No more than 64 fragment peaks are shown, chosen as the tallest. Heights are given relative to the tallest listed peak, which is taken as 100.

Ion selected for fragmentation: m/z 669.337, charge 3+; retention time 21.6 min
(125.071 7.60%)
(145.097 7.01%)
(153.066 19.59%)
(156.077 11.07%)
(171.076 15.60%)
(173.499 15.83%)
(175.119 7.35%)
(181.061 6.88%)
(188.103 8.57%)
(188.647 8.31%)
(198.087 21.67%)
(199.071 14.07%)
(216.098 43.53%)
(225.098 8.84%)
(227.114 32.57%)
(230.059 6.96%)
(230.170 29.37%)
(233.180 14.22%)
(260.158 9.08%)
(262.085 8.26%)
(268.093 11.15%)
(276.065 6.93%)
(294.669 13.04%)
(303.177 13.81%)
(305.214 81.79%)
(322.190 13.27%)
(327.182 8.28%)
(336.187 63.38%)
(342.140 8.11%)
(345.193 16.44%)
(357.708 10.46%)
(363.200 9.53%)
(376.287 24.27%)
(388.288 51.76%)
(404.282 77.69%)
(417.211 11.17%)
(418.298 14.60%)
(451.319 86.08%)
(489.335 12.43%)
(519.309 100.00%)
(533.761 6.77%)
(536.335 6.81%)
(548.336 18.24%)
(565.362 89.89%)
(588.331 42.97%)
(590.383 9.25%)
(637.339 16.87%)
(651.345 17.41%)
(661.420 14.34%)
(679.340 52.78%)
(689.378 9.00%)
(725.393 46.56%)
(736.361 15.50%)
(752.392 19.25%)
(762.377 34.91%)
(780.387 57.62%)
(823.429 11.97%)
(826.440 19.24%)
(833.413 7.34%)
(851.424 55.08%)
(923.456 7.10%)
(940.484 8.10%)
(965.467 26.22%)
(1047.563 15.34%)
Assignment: (tmtpro)-VDC(cam)TANTNTC(cam)NK(tmtpro), 99%
PTMs: a TMTpro tag on the N-terminus, carbamidomethylation on C3, carbamidomethylation on C10 and a TMTpro tag on K12 | Elemental formula: C68[13C]14H138N20[15N]4O29S2 | Theoretical neutral mass: 2004.9854 Da | Share of listed intensity explained: 61% | Cleavages seen: 11 of 11 | Protein match: Protein disulfide-isomerase A3 (Pdia3, P11598) | Position in protein: 83-94 | Protein's organism: Rattus norvegicus | Measured neutral mass: 2004.989 Da | Order not shown by the fragments: none
Fragment matches: y1 = 451.319 | y2 = 565.362 | y3 = 725.393 | y3++ = 363.200 | y4 = 826.440 | y5 = 940.484 | b1 = 404.282 | b2 = 519.309 | b3 = 679.340 | b4 = 780.387 | b5 = 851.424 | b6 = 965.467 | y2-NH3 = 548.336 | y5-NH3 = 923.456 | b4-H2O = 762.377 | b5-H2O = 833.413 | a1 = 376.287 | a3 = 651.345 | a4 = 752.392 | a5 = 823.429 | internal-NT-CO = 188.103 | internal-NT-H2O = 198.087 | internal-NT = 216.098 | internal-C(cam)T = 262.085 | internal-DC(cam) = 276.065 | whole tag = 305.214

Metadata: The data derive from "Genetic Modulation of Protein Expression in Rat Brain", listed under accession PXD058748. The sample material stems from Rattus norvegicus. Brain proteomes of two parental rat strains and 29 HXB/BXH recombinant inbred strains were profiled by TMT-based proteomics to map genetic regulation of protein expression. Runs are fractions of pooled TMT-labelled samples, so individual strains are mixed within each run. Sample conditions: material: whole brain. Proteolytic enzyme: trypsin. Spectra were recorded on Orbitrap Fusion using HCD fragmentation.